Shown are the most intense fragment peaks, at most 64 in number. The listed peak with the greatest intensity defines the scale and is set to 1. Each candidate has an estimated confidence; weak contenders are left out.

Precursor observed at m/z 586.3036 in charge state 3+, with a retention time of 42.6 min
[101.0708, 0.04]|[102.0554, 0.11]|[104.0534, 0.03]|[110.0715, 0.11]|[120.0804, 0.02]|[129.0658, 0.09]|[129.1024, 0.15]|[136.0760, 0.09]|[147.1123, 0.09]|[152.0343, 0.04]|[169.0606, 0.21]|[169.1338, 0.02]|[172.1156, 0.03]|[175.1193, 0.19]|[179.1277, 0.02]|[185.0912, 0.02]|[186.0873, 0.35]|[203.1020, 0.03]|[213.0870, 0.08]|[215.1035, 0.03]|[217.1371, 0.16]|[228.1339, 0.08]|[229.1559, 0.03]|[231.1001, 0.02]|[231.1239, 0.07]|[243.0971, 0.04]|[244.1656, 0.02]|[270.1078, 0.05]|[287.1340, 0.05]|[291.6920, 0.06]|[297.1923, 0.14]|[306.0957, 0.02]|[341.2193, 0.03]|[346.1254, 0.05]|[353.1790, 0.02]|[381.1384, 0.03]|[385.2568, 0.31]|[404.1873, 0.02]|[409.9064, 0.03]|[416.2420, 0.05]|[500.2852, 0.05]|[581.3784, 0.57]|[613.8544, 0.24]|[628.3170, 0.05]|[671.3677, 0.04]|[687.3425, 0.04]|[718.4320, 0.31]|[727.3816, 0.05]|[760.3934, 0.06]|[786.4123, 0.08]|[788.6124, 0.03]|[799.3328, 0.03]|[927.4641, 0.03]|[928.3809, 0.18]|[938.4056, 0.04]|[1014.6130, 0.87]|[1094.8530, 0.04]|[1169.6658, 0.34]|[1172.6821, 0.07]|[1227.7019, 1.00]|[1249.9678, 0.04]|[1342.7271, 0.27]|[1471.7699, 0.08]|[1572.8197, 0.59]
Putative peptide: GQTEDPDPAKHPVPLR
Match probability: 99%
Next best: none found
Mods: none
Molecular formula: C76H121N23O25
Theoretical neutral mass: 1755.8904 Da
Intensity explained: 47%
Cleavages seen: 9 of 15
Protein: Dynein heavy chain at 62B (Dhc62B, Q7KVA7)
Protein positions: 751-766
Species: Drosophila melanogaster
Precursor neutral mass: 1755.889 Da
Residues the ladder does not order: G1-Q2, P6-D7, P8-K10, P12-V13, P14-L15
Peak annotations: 1014.6130 (y9), 581.3784 (y5), 186.0873 (b2), 385.2568 (y3), 718.4320 (y6), 613.8544 (y11^2), 169.0606 (b2-NH3), 175.1193 (y1), 297.1923 (int PAK), 110.0715 (imm H), 102.0554 (imm E), 786.4123 (y14^2), 213.0870 (int DP), 727.3816 (y13-NH3^2), 287.1340 (b3), 346.1254 (int TED), 270.1078 (b3-NH3), 671.3677 (y12^2), 101.0708 (imm Q), 185.0912 (int DP-CO)

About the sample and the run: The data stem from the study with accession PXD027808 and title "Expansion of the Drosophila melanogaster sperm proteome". Material from Drosophila melanogaster was analysed. Experimental condition: strain: w1118; material: sperm from seminal vesicles; time: 7 days old; medium: cornmeal medium. The proteins underwent trypsin digestion. Instrument of acquisition: Q Exactive.